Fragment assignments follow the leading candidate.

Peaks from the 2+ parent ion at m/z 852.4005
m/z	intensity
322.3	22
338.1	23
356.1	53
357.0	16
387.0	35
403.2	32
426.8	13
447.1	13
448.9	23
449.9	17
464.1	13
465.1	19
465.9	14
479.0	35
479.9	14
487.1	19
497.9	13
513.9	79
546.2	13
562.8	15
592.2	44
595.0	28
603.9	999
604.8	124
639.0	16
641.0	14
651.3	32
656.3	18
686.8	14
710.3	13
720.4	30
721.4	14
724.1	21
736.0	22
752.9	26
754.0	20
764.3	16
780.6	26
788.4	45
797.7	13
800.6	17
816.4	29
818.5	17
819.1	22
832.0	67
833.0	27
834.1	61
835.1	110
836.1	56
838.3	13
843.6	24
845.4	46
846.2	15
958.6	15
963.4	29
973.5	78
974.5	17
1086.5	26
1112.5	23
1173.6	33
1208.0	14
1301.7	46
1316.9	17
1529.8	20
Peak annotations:
| m/z | ion |
|---|---|
| 973.5 | y9 |
| 845.4 | y8 |
| 788.4 | y7 |
| 592.2 | y5 |
| 1173.6 | y11 |
| 1086.5 | y10 |
| 752.9 | y14 2+ |
| 843.6 | precursor-H2O 2+ |
| 1112.5 | b12 |
| 974.5 | y9 isotope |
| 846.2 | y8 isotope |
Candidate: AGAGNC[+57.0215]SLQGPVGC[+57.0215]SIR
Certainty: fairly high, 90%
Mods: carbamidomethylation on C6 and carbamidomethylation on C14; Mass error: -0.9 ppm; Intensity explained: 13%; Backbone bonds with an ion: 7 of 16; Measured neutral mass: 1702.786 Da; Order not fixed by the main ion series: A1-A3, G4-C6, P11-V12, G13-R17

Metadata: Only two runs are present: one labelled as a control and one labelled 'PDSSalt', probably a salt treatment or a different sample type. Proteolysis: trypsin. For these spectra the fragmentation method was CID. Fragment masses are of low resolution, good to about 0.5 m/z.